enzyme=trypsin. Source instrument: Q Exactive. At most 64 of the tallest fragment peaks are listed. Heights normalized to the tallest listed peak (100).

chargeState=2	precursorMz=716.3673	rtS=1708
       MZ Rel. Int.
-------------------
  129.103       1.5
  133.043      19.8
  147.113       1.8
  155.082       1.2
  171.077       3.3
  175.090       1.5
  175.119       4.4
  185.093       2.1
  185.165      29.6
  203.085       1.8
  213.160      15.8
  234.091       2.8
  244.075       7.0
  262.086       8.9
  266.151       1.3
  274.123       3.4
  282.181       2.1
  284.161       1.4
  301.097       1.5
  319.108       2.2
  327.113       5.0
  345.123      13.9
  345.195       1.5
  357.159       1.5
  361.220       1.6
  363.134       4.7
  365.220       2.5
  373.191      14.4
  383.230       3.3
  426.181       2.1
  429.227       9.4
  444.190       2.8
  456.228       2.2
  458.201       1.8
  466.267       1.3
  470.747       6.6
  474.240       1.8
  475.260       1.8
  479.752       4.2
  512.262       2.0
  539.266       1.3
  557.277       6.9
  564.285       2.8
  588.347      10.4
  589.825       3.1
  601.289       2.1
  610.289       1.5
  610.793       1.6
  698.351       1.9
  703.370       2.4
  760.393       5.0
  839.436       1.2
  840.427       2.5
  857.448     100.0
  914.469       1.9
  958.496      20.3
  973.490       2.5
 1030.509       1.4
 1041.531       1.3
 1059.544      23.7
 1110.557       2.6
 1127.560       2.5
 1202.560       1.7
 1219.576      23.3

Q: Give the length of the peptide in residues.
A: Residue count: 13.

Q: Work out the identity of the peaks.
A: {"175.12": "y1 +R", "361.22": "y3 +SV", "475.26": "y4 +N", "588.35": "y5 +L", "703.37": "y6 +D", "760.39": "y7 +G", "857.45": "y8 +P", "429.23": "y8++", "958.50": "y9 +T", "479.75": "y9++", "1059.54": "y10 +T", "1219.58": "y11 +C[Carbamidomethyl]", "610.29": "y11++", "213.16": "b2 +VI", "373.19": "b3 +C[Carbamidomethyl]", "474.24": "b4 +T", "839.44": "y8-H2O", "840.43": "y8-NH3", "470.75": "y9-H2O++", "1041.53": "y10-H2O", "601.29": "y11-H2O++", "456.23": "b4-H2O", "557.28": "b5-H2O", "185.17": "a2", "345.20": "a3", "155.08": "internal PG", "234.09": "internal C[Carbamidomethyl]T-CO", "244.08": "internal C[Carbamidomethyl]T-H2O", "262.09": "internal C[Carbamidomethyl]T", "274.12": "internal IC[Carbamidomethyl]", "345.12": "internal C[Carbamidomethyl]TT-H2O", "363.13": "internal C[Carbamidomethyl]TT", "133.04": "C(cam) immonium", "610.79": "y11++ M+1"}

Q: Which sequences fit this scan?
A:
* VIC[Carbamidomethyl]TTPGDLNSVR (confident, 99%)

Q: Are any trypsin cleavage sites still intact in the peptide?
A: None.

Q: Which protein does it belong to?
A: Uncharacterized protein (GPY51_05935, A0A6L9JNW5), residues 129 to 141.

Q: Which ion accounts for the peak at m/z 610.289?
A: The peak at m/z 610.289 is y11++: the last 11 residues (CTTPGDLNSVR), charge 2+.

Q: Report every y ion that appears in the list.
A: y1, y3, y4, y5, y6, y7, y8, y9, y10 and y11.